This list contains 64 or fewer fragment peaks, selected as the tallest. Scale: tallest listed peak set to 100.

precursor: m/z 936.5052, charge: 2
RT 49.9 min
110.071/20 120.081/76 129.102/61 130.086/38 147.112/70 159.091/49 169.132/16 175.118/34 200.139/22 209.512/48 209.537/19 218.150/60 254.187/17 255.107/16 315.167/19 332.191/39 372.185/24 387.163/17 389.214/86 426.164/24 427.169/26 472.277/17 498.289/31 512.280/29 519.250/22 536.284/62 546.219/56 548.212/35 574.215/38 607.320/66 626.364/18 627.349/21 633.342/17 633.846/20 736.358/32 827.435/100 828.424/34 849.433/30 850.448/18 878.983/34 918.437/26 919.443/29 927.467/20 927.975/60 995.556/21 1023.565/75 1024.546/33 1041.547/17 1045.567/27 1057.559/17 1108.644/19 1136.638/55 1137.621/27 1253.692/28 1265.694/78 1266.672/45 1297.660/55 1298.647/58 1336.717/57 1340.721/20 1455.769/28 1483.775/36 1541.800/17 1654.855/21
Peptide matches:
  DRLLQSNPVLEAFGNAK 0.99
Mods: none | Calculated monoisotopic mass: 1870.9901 Da | Precursor mass error: +3.1 ppm | Explained intensity: 60% | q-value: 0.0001 | Taxon: Mus musculus | Neutral mass: 1870.996 Da | Stretches of unproven order: R2-Q5, S6-N7, P8-V9
Interpreted peaks: {"Imm-F": 120.081, "y1-H2O": 129.102, "y1-NH3": 130.086, "y1": 147.112, "y2-H2O": 200.139, "y2": 218.150, "b2-NH3": 255.107, "y3-NH3": 315.167, "y3": 332.191, "y4-NH3": 372.185, "y4": 389.214, "b9++": 512.280, "y5-NH3": 519.250, "y5": 536.284, "y6": 607.320, "b5": 626.364, "b11++": 633.342, "b11++ 13C": 633.846, "y7": 736.358, "b7": 827.435, "y8": 849.433, "y16++": 878.983, "prec-NH3++": 927.975, "a9": 995.556, "b9": 1023.565, "y10": 1045.567, "a10": 1108.644, "b10": 1136.638, "b11": 1265.694, "b12": 1336.717, "b13": 1483.775, "b15": 1654.855}

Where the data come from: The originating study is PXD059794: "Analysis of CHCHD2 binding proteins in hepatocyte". Species of origin: Mus musculus. Experimental condition: material: primary hepatocytes; genotype: overexpression of human CHCHD2 (adenovirus); extract: co-immunoprecipitation eluate. The digestion used trypsin. Analysis was carried out on Q Exactive HF.